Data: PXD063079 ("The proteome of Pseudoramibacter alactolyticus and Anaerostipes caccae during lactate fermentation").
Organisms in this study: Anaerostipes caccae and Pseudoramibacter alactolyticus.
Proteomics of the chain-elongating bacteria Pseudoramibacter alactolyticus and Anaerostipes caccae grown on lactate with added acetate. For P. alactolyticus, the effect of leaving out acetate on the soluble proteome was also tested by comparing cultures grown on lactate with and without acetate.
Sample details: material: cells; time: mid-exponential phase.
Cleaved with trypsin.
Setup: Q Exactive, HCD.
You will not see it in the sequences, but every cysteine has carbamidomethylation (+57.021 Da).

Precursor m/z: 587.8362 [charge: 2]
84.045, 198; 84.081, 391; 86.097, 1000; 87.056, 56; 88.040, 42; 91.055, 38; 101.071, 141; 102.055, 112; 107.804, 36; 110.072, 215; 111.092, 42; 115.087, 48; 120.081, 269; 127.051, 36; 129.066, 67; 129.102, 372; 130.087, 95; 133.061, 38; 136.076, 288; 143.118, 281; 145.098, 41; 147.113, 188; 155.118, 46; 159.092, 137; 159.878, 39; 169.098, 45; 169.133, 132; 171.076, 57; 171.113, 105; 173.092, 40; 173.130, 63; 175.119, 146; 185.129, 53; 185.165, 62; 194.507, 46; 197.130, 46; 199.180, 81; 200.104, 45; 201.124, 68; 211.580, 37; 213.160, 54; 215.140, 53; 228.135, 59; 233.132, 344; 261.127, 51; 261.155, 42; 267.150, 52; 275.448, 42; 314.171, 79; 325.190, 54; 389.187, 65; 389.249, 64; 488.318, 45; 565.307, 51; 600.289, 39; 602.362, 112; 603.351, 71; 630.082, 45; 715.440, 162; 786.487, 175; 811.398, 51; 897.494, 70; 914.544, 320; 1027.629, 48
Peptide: M[Oxidation]IQAINVTLR
Estimated confidence: 99%
Alternative assignments: none
Mods: oxidation on M1; Calculated mass: 1173.6540 Da; Precursor error: +3.3 ppm; Explained intensity: 41%; Backbone bonds with an ion: 8 of 9
Fragment annotation:
175.119 y1+ +R
389.249 y3+ +TL
488.318 y4+ +V
602.362 y5+ +N
715.440 y6+ +I
786.487 y7+ +A
914.544 y8+ +Q
1027.629 y9+ +I
261.127 b2+ +M[Oxidation]I
389.187 b3+ +Q
197.130 b2-CH4SO+
325.190 b3-CH4SO+
233.132 a2+
84.045 immonium Q-NH3
86.097 immonium L/I
87.056 immonium N
101.071 immonium Q